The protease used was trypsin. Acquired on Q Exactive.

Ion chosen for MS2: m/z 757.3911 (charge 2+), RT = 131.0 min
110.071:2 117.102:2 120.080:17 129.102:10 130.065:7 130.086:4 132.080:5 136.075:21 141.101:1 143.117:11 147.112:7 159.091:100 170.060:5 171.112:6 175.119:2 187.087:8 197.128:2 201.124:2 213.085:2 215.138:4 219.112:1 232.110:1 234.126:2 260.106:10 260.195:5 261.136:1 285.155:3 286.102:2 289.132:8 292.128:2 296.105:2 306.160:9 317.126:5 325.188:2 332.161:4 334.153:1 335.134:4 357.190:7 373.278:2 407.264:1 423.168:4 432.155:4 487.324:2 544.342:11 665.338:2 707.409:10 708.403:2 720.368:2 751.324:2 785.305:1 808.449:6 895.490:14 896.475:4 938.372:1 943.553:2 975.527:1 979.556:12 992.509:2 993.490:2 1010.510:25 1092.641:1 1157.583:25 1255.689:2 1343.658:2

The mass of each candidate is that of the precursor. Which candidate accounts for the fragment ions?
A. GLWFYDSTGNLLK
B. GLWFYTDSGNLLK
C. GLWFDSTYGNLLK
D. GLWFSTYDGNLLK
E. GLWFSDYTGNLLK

(C)
Compare the matched b and y ions: 10 for A, 10 for B, 13 for C, 10 for D and 11 for E.

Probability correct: 99%
Assigned peaks:
147.112 y1
260.195 y2
373.278 y3
487.324 y4
544.342 y5
707.409 y6
808.449 y7
895.490 y8
1010.510 y9
1157.583 y10
1343.658 y11
171.112 b2
357.190 b3
129.102 y1-H2O
130.086 y1-NH3
992.509 y9-H2O
993.490 y9-NH3
720.368 y12-NH3(2+)
143.117 a2
285.155 internal GNL
306.160 internal WF-CO
334.153 internal WF
335.134 internal YGN
120.080 immonium F
136.075 immonium Y
159.091 immonium W